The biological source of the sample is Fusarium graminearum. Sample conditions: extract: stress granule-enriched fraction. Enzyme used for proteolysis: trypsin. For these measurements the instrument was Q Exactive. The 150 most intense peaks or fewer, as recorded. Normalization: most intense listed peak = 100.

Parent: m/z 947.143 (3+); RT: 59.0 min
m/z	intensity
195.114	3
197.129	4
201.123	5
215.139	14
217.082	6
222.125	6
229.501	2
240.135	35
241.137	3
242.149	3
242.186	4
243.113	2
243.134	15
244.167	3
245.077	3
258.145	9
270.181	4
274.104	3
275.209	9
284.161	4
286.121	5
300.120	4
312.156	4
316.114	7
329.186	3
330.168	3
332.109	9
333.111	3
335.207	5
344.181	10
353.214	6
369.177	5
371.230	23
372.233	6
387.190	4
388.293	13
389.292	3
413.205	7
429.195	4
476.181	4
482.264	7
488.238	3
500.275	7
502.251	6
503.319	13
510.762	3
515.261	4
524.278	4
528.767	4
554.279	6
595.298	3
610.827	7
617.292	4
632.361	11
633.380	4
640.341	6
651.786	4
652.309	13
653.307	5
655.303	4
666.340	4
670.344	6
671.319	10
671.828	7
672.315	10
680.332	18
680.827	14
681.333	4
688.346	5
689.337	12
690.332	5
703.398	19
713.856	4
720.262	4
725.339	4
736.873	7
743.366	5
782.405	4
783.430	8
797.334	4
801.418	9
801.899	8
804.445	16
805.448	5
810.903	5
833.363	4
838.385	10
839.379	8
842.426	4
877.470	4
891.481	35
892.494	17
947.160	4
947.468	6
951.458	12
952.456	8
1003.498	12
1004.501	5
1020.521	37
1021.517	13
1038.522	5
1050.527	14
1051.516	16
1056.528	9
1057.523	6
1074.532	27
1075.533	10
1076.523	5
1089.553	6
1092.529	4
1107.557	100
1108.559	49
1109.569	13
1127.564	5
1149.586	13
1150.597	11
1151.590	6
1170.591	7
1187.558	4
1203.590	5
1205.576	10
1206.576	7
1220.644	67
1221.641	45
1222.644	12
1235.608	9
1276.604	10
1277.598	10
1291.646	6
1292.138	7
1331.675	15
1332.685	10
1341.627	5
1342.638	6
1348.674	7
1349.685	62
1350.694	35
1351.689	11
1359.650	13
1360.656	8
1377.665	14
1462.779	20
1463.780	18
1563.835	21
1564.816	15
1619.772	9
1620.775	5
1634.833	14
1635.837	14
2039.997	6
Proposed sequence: EKIESTISDAMATLEISESTAEDLKK (0.99)
PTMs: none; Formula: C119H203N29O48S; Calculated monoisotopic mass: 2838.4056 Da; Bond coverage: 20 of 25; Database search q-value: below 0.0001; Protein's organism: Gibberella zeae; Order not fixed by the main ion series: E1-K2, S5-T6, I7-D9
Interpreted peaks:
- y10, 1107.557
- y11, 1220.644
- y12, 1349.685
- y10 iso1, 1108.559
- y11 iso1, 1221.641
- y9, 1020.521
- y8, 891.481
- b2-18, 240.135
- y12 iso1, 1350.694
- b10, 1074.532
- b3, 371.230
- y14, 1563.835
- y13, 1462.779
- y6, 703.398
- y13 iso1, 1463.780
- b13-18(2+), 680.332
- y7, 804.445
- y12-18, 1331.675
- IE internal, 243.134
- y15, 1634.833
- y15 iso1, 1635.837
- TI internal, 215.139
- b13, 1377.665
- y4, 503.319
- y3, 388.293
- y9 iso1, 1021.517
- b13-18, 1359.650
- y10 iso2, 1109.569
- b9, 1003.498
- y11 iso2, 1222.644
- b13(2+), 689.337
- y12 iso2, 1351.689
- y5, 632.361
- y12-18 iso1, 1332.685
- b11, 1205.576
- b12, 1276.604
- b6-17, 671.319
- TLE internal, 344.181
- b10 iso1, 1075.533
- b12 iso1, 1277.598
- b15, 1619.772
- b2, 258.145
- b10-18, 1056.528
- y2, 275.209
- b7-18, 783.430
- b15-17(2+), 801.899
- b13-18 iso1, 1360.656
- y11(2+), 610.827
- AED internal, 316.114
- b11 iso1, 1206.576
- b4, 500.275
- y22(2+), 1170.591
- y24(2+) iso1, 1292.138
- b4-18, 482.264
- b14-18(2+), 736.873
- b10-18 iso1, 1057.523
- y10-18, 1089.553
- b9(2+), 502.251
- b6-18, 670.344
- b3-18, 353.214
- ES internal, 217.082
- b3 iso1, 372.233
- y24(2+), 1291.646
- y10(2+), 554.279
- b9 iso1, 1004.501
- y11-17, 1203.590
- y20(2+), 1076.523
- y7 iso1, 805.448
- b6, 688.346
- b15 iso1, 1620.775
- IS internal, 201.123
- ISDA internal, 387.190
- y14(2+), 782.405
- b11-18, 1187.558
- KI internal, 242.186
- b10-18(2+), 528.767
- IES-18 internal, 312.156
- y12-18(2+), 666.340
- TI-18 internal, 197.129
- SDA internal, 274.104
- y9(2+), 510.762
- ED internal, 245.077
- b2-18 iso1, 241.137
- IES internal, 330.168